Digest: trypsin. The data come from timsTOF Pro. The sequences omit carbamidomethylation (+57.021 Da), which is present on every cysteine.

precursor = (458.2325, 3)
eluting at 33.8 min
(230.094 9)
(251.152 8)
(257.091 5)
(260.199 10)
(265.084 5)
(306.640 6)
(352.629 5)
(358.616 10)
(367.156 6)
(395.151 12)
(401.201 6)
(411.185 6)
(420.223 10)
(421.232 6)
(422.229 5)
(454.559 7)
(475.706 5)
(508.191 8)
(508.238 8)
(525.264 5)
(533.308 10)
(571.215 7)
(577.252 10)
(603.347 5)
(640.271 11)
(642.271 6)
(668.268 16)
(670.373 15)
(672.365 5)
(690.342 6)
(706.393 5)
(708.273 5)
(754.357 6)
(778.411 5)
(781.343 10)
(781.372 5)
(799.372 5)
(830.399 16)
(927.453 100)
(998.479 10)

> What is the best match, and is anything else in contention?
1. FGGLAPCHLCLK 99%

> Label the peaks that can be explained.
{"251.15": "int. HL", "260.20": "y2+", "395.15": "int. PCH", "420.22": "y3+", "533.31": "y4+", "670.37": "y5+", "781.34": "int. PCHLCL", "830.40": "y6+", "927.45": "y7+", "998.48": "y8+"}

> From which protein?
Disulfide bond formation protein B (CCNA_02279, A0A0H3CBN9), residues 70 to 81.

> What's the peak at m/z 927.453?
mz=927.453; ion=y7+; description=the last 7 residues (PCHLCLK), charge 1+

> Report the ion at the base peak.
The peak at m/z 927.453 is y7+: the last 7 residues (PCHLCLK), charge 1+.